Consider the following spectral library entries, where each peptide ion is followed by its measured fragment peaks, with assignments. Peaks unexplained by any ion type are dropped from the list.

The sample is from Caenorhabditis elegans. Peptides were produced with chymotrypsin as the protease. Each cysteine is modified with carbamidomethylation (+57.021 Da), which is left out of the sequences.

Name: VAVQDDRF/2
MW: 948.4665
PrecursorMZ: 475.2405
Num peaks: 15
101.07 104 immonium Q
120.08 332 immonium F
143.12 865 a2
166.09 180 y1
171.11 829 b2
228.13 100 internal VQ
305.16 82 y2-NH3
322.19 507 y2
437.22 965 y3
552.24 591 y4
662.29 199 y5-H2O
663.28 396 y5-NH3
680.30 999 y5
779.37 850 y6
850.41 820 y7
Chance of being right: 99%

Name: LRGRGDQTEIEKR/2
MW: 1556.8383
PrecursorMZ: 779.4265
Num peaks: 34
175.12 431 y1
253.17 108 b2-NH3
270.19 41 b2
286.19 46 y2-NH3
303.21 531 y2
432.26 24 y3
483.32 97 b4
507.26 51 b9^2
540.34 34 b5
545.34 137 y4
616.33 29 y10^2
638.34 134 b6-NH3
655.36 164 b6
770.42 999 precursor-H2O^2
775.43 38 y6
885.48 55 y7-H2O
903.49 328 y7
996.49 115 b9-NH3
1001.49 54 y8-NH3
1013.51 58 b9
1018.52 58 y8
1075.54 143 y9
1109.57 37 b10-NH3
1126.60 35 b10
1227.64 37 a11
1237.63 42 b11-H2O
1238.61 180 b11-NH3
1255.64 279 b11
1271.64 83 y11-NH3
1288.66 135 y11
1365.72 71 b12-H2O
1366.71 107 b12-NH3
1383.74 392 b12
1444.77 24 y12
Chance of being right: 99%

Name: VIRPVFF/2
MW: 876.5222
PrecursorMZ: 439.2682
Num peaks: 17
120.08 999 immonium F
166.09 367 y1
169.13 45 internal PV-CO
185.16 164 a2
197.13 67 internal PV
213.16 70 b2
313.15 95 y2
352.24 36 b3-NH3
369.26 289 b3
466.31 94 b4
537.39 682 a5
565.38 478 b5
648.35 53 y5-NH3
665.38 146 y5
684.46 450 a6
712.45 158 b6
778.46 85 y6
Chance of being right: 99%